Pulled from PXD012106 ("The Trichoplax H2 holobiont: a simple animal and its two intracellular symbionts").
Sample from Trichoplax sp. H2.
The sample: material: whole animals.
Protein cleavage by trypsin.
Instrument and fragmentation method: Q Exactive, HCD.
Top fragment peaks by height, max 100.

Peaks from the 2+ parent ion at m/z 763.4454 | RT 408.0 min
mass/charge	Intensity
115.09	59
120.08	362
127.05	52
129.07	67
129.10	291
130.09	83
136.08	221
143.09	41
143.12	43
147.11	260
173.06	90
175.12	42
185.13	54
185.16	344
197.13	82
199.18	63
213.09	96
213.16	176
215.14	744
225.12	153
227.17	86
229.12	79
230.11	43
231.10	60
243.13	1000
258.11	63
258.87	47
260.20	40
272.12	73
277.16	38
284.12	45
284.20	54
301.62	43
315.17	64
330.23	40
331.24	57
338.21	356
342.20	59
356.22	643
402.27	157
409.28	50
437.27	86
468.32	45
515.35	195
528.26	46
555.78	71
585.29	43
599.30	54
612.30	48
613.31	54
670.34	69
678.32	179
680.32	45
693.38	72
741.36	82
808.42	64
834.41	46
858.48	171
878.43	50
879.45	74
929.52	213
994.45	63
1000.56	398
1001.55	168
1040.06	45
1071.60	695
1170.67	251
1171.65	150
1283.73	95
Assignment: EILVAAADEVLAALK
Probability: 99%
Calculated mass: 1524.8763 Da
Share of listed intensity explained: 68%
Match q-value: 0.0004
From protein: U5 small nuclear ribonucleoprotein 200 kDa helicase (TRIADDRAFT_51100, B3SBW2)
Protein positions: 130-144
Precursor neutral mass: 1524.876 Da
Matched peaks:
129.10  y1-H2O
130.09  y1-NH3
147.11  y1
185.13  int. LA
185.16  int. LV-CO
199.18  int. IL-CO
213.16  int. LV
215.14  a2
225.12  b2-H2O
227.17  int. IL
229.12  int. EV
243.13  b2
258.11  int. AAD
260.20  y2
284.20  int. LVA
331.24  y3
338.21  b3-H2O
342.20  int. EVL
356.22  b3
402.27  y4
437.27  b4-H2O
515.35  y5
858.48  y8
929.52  y9
1000.56  y10
1071.60  y11
1170.67  y12